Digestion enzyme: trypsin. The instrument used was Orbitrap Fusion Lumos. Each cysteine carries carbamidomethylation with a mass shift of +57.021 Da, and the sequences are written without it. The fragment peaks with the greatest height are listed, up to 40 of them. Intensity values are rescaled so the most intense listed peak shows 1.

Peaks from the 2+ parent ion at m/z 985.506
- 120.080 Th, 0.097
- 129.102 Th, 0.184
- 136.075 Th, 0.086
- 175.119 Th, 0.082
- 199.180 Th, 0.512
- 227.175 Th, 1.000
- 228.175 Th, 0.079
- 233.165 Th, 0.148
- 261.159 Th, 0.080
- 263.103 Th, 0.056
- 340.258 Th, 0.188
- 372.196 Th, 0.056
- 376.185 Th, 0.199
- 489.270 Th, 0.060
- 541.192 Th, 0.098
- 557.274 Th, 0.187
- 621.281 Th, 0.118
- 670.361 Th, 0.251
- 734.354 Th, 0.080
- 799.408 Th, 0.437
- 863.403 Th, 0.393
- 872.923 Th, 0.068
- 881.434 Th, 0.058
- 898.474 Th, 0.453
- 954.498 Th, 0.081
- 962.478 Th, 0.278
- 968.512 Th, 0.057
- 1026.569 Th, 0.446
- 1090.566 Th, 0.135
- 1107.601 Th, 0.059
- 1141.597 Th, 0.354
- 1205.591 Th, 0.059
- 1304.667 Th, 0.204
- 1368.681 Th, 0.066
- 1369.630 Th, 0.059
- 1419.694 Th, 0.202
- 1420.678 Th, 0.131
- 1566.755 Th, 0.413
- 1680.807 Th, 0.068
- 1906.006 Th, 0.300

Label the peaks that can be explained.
{"y1": 175.12, "y5": 621.28, "y6": 734.35, "y7": 863.40, "y8": 962.48, "y9": 1090.57, "y10": 1205.59, "y11": 1368.68, "b2": 227.18, "b3": 340.26, "b9": 1107.60, "y3-CH4SO": 372.20, "y5-CH4SO": 557.27, "y6-CH4SO": 670.36, "y7-CH4SO": 799.41, "y8-CH4SO": 898.47, "y9-CH4SO": 1026.57, "y10-CH4SO": 1141.60, "y11-CH4SO": 1304.67, "y12-CH4SO": 1419.69, "y13-CH4SO": 1566.76, "a2": 199.18, "internal-LFD": 376.19, "internal-LLFD": 489.27, "internal-FDYD": 541.19, "imm. F": 120.08, "imm. Y": 136.08}

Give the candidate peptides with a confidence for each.
LLLFDYDKVELANM[Oxidation]NR
Probability correct: 0.99

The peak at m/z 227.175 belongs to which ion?
Assignment for m/z 227.175: b2, i.e. the first 2 residues (LL), charge 1+.